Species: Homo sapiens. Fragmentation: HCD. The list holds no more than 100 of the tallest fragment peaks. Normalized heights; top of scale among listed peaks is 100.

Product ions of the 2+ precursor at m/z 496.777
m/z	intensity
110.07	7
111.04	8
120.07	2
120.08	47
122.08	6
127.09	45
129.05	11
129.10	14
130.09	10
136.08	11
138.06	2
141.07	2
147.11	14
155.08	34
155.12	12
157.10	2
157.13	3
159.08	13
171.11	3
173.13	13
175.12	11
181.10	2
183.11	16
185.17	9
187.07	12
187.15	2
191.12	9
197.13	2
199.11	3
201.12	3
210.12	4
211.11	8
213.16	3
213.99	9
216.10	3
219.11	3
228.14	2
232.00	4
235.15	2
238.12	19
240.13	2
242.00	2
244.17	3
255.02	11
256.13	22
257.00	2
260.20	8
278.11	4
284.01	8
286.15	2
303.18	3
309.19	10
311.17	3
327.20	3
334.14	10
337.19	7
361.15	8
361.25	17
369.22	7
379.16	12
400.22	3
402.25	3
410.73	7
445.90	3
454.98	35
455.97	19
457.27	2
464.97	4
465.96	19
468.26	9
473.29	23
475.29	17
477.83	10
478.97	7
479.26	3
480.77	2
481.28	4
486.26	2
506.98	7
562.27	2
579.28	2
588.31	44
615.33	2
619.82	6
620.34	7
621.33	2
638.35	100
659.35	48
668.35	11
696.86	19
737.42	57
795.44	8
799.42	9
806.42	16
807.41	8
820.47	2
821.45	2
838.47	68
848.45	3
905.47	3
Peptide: GPTVYNTLK
Est. probability: 0.99
Lower-ranked matches: none close
Elemental formula: C45H73N11O14
Calculated mass: 991.5338 Da
Protein match: Protein tyrosine phosphatase domain-containing protein 1 (PTPDC1, A2A3K4)
Measured neutral mass: 991.539 Da
Stretches of unproven order: none
What each peak is: y1 = 147.11, y2 = 260.20, y3 = 361.25, y4 = 475.29, y5 = 638.35, y6 = 737.42, y6^2 = 369.22, y7 = 838.47, y8^2 = 468.26, b2 = 155.08, b3 = 256.13, y1-H2O = 129.10, y1-NH3 = 130.09, y5-H2O = 620.34, y5-NH3 = 621.33, y7-H2O = 820.47, y7-NH3 = 821.45, y7-H2O^2 = 410.73, b3-H2O = 238.12, b4-H2O = 337.19, a2 = 127.09, a3 = 228.14, int(PT-CO) = 171.11, int(TV-CO) = 173.13, int(PT-H2O) = 181.10, int(TV-H2O) = 183.11, int(PT) = 199.11, int(TV) = 201.12, int(NT) = 216.10, int(YN) = 278.11, int(YNT-H2O) = 361.15, int(YNT) = 379.16, Imm-Y = 136.08